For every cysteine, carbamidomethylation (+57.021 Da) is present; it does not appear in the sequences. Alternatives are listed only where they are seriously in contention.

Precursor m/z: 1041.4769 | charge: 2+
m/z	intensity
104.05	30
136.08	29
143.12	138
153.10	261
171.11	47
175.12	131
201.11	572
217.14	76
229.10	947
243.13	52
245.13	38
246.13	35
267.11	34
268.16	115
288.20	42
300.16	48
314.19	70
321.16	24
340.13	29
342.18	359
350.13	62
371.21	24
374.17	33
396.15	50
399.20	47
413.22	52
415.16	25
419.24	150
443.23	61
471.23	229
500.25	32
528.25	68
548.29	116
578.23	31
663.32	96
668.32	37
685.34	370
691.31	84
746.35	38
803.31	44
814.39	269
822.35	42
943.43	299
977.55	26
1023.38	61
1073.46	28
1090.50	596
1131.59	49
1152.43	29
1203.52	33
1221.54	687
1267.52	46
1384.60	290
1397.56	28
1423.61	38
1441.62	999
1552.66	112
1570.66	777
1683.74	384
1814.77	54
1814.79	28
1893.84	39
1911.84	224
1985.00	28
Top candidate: AVPMIEGYMFEEHEMIR - weak, 50% / AVPMIEGYMFEEHEMLR - weak, 50%
I/L variants: identical fragment masses.
Marked peaks (top candidate):
y11+ 1441.62
int PM 229.10
y12+ 1570.66
y9+ 1221.54
y8+ 1090.50
int PM-CO 201.11
y13+ 1683.74
y5+ 685.34
int PMI 342.18
y7+ 943.43
y10+ 1384.60
y6+ 814.39
b2-H2O+ 153.10
int PMIE 471.23
y15+ 1911.84
y3+ 419.24
a2+ 143.12
y1+ 175.12
y4+ 548.29
b3+ 268.16
y12-H2O+ 1552.66
int PMIEGY 691.31
int MI-CO 217.14
int PMIEG 528.25
int EGY 350.13
int IE 243.13
int EEH 396.15
b4+ 399.20
b2+ 171.11
y2+ 288.20
y15-H2O+ 1893.84
int MI 245.13
y11-H2O+ 1423.61
y5-NH3+ 668.32
int EH 267.11
y9-H2O+ 1203.52
int MIE 374.17
imm M 104.05
imm Y 136.08
y8-NH3+ 1073.46
y14+ 1814.79
a4+ 371.21

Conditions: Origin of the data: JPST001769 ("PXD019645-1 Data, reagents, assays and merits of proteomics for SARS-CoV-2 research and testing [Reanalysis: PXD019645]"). Proteins were digested with trypsin. The mass spectrometer was Orbitrap Fusion Lumos.